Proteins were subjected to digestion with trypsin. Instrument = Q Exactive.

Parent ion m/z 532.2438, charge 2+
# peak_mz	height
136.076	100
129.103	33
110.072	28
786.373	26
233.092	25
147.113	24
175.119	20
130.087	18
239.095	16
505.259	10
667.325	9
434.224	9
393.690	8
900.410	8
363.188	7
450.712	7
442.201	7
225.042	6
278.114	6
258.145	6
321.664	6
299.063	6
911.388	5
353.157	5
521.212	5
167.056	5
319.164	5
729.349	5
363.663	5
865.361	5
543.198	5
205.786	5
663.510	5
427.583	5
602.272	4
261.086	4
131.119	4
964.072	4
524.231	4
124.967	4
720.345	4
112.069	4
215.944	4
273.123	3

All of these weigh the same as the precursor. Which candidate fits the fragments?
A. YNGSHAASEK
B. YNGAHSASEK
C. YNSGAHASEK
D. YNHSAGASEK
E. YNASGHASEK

Candidate A. Match counts for b and y ions: 11 for A, 9 for B, 9 for C, 8 for D and 8 for E.

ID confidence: very high, 99%
Peak assignments: Imm-H (110.072), y1-H2O (129.103), y1-NH3 (130.087), Imm-Y (136.076), y1 (147.113), y2-H2O (258.145), b2-NH3 (261.086), b2 (278.114), y6^2 (321.664), int GSHA (353.157), y3 (363.188), y8^2 (393.690), y4 (434.224), y9-NH3^2 (442.201), y9^2 (450.712), y5 (505.259), y7 (729.349), y8 (786.373), y9 (900.410)